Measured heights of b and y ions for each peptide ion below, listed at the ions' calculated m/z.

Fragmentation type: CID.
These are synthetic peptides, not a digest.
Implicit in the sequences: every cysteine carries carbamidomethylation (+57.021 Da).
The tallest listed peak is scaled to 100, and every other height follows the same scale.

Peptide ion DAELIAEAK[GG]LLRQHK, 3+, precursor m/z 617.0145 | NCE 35
187.071: 6 = b2
284.669: 1 = y4++
316.114: 19 = b3
341.211: 2 = y5++
397.753: 2 = y6++
412.230: 1 = y3
429.198: 18 = b4
518.822: 2 = y7++
542.282: 9 = b5
554.341: 7 = y8++
568.331: 2 = y4
584.814: 2 = b10++
654.381: 100 = y10++
710.923: 66 = y11++
742.362: 1 = b7
767.465: 54 = y12++
794.500: 2 = y6
831.986: 42 = y13++
851.965: 3 = b14++
867.505: 2 = y14++

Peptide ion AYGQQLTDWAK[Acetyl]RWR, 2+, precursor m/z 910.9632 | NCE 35
361.198: 4 = y2
517.299: 2 = y3
530.278: 2 = y7++
548.246: 4 = b5
637.344: 2 = y9++
661.330: 6 = b6
687.405: 2 = y4
701.373: 2 = y10++
730.868: 3 = b12++
758.442: 4 = y5
762.378: 2 = b7
765.402: 3 = y11++
793.913: 6 = y12++
875.445: 4 = y13++
877.405: 18 = b8
944.521: 100 = y6
1059.548: 3 = y7
1160.596: 2 = y8
1273.680: 1 = y9
1460.728: 5 = b12
1646.807: 4 = b13

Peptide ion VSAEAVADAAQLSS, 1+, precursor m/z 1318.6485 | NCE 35
458.225: 2 = b5
557.293: 2 = b6
628.330: 5 = b7
691.326: 2 = y7
743.357: 6 = b8
762.363: 4 = y8
814.394: 14 = b9
861.431: 1 = y9
885.431: 23 = b10
932.468: 2 = y10
1013.490: 26 = b11
1126.574: 100 = b12
1132.548: 1 = y12
1213.606: 32 = b13

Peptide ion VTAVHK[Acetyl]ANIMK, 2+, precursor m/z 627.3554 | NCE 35
201.123: 2 = b2
272.160: 8 = b3
278.153: 13 = y2
339.700: 1 = b6++
371.229: 8 = b4
373.715: 1 = y6++
375.219: 1 = b7++
391.237: 5 = y3
432.240: 3 = b8++
442.245: 33 = y7++
488.782: 8 = b9++
491.779: 24 = y8++
505.280: 17 = y4
508.288: 19 = b5
527.297: 58 = y9++
554.303: 5 = b10++
576.317: 28 = y5
577.821: 47 = y10++
678.393: 14 = b6
746.423: 46 = y6
749.430: 15 = b7
863.473: 12 = b8
883.482: 100 = y7
976.557: 37 = b9
982.550: 19 = y8
1053.587: 17 = y9
1107.598: 37 = b10

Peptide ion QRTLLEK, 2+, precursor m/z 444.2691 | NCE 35
147.113: 28 = y1
250.153: 1 = b4++
276.155: 17 = y2
285.167: 5 = b2
306.695: 2 = b5++
371.216: 10 = b6++
380.240: 4 = y6++
386.215: 7 = b3
389.239: 9 = y3
499.299: 16 = b4
502.324: 4 = y4
603.371: 10 = y5
612.383: 64 = b5
741.425: 100 = b6
759.472: 20 = y6

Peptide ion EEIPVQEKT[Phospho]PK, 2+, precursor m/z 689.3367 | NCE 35
244.166: 26 = y2
259.092: 16 = b2
372.177: 8 = b3
405.691: 2 = y6++
425.180: 8 = y3
455.226: 11 = y7++
469.229: 4 = b4
477.251: 2 = b8++
503.752: 100 = y8++
553.275: 10 = y4
560.294: 48 = y9++
567.758: 3 = b9++
568.298: 3 = b5
616.284: 4 = b10++
624.815: 9 = y10++
682.317: 5 = y5
696.356: 2 = b6
810.376: 7 = y6
825.399: 5 = b7
909.444: 9 = y7
953.494: 6 = b8
1006.497: 86 = y8
1119.581: 2 = y9
1134.508: 4 = b9
1231.561: 2 = b10
1248.624: 1 = y10

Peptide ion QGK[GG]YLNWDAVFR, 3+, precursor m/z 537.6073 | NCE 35
175.119: 2 = y1
246.650: 2 = y4++
304.164: 3 = y5++
322.187: 29 = y2
352.690: 3 = b5++
397.203: 40 = y6++
409.711: 10 = b6++
421.256: 41 = y3
428.225: 3 = b3
454.225: 21 = y7++
492.293: 88 = y4
502.751: 27 = b7++
510.767: 6 = y8++
560.265: 14 = b8++
591.289: 2 = b4
592.298: 5 = y9++
595.783: 9 = b9++
607.320: 100 = y5
645.317: 3 = b10++
704.373: 7 = b5
713.367: 10 = y10++
718.852: 1 = b11++
741.878: 5 = y11++
793.399: 34 = y6
818.416: 7 = b6
907.442: 7 = y7

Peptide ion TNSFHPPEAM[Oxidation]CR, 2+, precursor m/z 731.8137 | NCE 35
438.689: 7 = y7++
507.218: 8 = y8++
553.222: 5 = y4
580.752: 2 = y9++
587.257: 43 = b5
624.268: 6 = y10++
681.290: 1 = y11++
682.265: 2 = y5
684.310: 3 = b6
779.317: 7 = y6
876.370: 100 = y7
910.405: 4 = b8
1013.429: 7 = y8

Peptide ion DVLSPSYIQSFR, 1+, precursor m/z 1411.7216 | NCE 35
650.362: 1 = y5
813.425: 2 = y6
997.510: 8 = y8
1084.542: 4 = y9
1197.626: 3 = y10
1296.695: 100 = y11

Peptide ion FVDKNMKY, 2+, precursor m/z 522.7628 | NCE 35
182.081: 19 = y1
247.144: 20 = b2
310.176: 9 = y2
342.181: 3 = y5++
362.171: 8 = b3
368.178: 6 = b6++
399.694: 22 = y6++
432.226: 100 = b7++
441.217: 55 = y3
449.229: 11 = y7++
555.260: 6 = y4
604.309: 5 = b5
683.354: 14 = y5
735.349: 28 = b6
798.381: 55 = y6
863.444: 23 = b7
897.450: 3 = y7

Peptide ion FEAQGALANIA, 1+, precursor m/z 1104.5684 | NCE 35
604.273: 2 = b6
629.362: 2 = y7
717.357: 7 = b7
757.420: 3 = y8
788.394: 10 = b8
828.457: 4 = y9
902.437: 16 = b9
1015.521: 100 = b10

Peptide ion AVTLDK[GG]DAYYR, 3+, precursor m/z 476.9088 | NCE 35
171.113: 5 = b2
272.160: 1 = b3
338.182: 4 = y2
385.245: 1 = b4
429.222: 2 = b7++
464.740: 20 = b8++
501.246: 9 = y3
522.741: 6 = y7++
572.283: 6 = y4
579.283: 6 = y8++
629.807: 100 = y9++
687.310: 3 = y5

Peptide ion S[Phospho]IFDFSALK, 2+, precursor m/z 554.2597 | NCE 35
209.637: 27 = y4++
260.197: 11 = y2
281.090: 20 = b2
331.234: 15 = y3
340.684: 2 = y6++
414.219: 25 = y7++
418.266: 69 = y4
428.158: 21 = b3
470.761: 1 = y8++
543.185: 21 = b4
565.334: 26 = y5
680.361: 41 = y6
690.253: 7 = b5
777.286: 4 = b6
827.430: 100 = y7
848.323: 5 = b7
961.407: 9 = b8

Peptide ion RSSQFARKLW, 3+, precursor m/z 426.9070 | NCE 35
205.097: 36 = y1
244.140: 1 = b2
303.653: 1 = b5++
318.181: 9 = y2
331.172: 6 = b3
337.211: 4 = y5++
339.172: 1 = b6++
410.745: 4 = y6++
417.222: 31 = b7++
446.276: 3 = y3
459.231: 26 = b4
481.270: 74 = b8++
518.290: 4 = y8++
537.812: 100 = b9++
561.806: 13 = y9++
602.377: 4 = y4
606.299: 6 = b5
673.414: 10 = y5
677.337: 1 = b6
820.483: 6 = y6